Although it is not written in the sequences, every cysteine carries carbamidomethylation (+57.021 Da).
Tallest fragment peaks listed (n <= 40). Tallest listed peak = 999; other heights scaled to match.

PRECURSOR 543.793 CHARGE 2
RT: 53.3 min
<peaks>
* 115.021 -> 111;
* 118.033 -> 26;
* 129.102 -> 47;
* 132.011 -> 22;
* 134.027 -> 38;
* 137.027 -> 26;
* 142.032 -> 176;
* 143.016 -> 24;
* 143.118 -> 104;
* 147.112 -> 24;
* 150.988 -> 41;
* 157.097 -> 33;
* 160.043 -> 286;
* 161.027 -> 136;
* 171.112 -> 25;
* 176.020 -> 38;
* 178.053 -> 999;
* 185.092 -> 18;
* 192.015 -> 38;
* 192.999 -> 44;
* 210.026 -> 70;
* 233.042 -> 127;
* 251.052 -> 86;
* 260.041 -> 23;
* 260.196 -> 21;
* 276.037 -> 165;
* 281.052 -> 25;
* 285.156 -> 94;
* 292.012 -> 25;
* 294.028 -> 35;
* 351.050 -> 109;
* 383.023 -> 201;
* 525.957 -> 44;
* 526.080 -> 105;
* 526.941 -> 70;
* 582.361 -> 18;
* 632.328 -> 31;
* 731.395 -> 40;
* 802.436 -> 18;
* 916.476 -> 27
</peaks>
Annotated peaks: y1-H2O (129.102) | a2 (143.118) | y1 (147.112) | b2 (171.112) | b3 (285.156) | y5 (632.328) | y6 (731.395) | y7 (802.436) | y8 (916.476)
Rank 1: GLNAVNELEK
Confidence: 90%
Cleavages seen: 5 of 9
From protein: carbonyl reductase (NADPH) (DBV15_11089, A0A4S2JD03)
Residues: 327-336
Precursor neutral mass: 1085.571 Da

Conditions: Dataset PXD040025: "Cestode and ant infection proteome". The origin of the sample is Temnothorax nylanderi. Digest: trypsin. Spectra from Q Exactive HF, fragmentation method HCD.